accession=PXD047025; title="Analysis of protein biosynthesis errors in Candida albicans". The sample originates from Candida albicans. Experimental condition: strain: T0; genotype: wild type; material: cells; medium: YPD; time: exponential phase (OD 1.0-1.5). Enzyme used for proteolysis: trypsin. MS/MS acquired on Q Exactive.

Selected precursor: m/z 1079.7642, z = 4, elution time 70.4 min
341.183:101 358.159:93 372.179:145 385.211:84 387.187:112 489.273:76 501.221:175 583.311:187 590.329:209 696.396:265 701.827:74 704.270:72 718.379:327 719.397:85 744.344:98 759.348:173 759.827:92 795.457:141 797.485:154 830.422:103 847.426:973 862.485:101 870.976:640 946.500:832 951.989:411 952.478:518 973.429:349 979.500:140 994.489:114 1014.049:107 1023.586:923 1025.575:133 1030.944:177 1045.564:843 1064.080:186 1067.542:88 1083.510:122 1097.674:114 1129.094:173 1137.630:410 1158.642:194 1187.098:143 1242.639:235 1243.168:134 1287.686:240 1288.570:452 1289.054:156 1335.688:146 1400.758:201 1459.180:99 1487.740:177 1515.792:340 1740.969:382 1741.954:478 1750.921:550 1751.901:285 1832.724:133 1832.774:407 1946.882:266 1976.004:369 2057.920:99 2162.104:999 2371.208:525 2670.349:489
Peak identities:
489.273: y4+
590.329: y5+
718.379: y6+
847.426: y7+
946.500: y8+
1045.564: y9+
1158.642: y10+
1287.686: y11+
1400.758: y12+
1515.792: y13+
1740.969: y15+
870.976: y15++
1064.080: y19++
2371.208: y21+
1242.639: y22++
2670.349: y24+
1335.688: y24++
701.827: b13++
759.348: b14++
1832.774: b17+
973.429: b18++
1030.944: b19++
1288.570: b24++
341.183: internal-DPK
358.159: internal-EID
387.187: internal-TGLD
583.311: internal-PKDIE
696.396: internal-PKDIEI
Candidate sequences: {"ASLGDKKAEDEEEDEGEIDETGLDPKDIEIVVEQTQVSR": "strong"}
Bond coverage: 18 of 38
Protein match: Nascent polypeptide-associated complex subunit alpha (EGD2, Q5ANP2)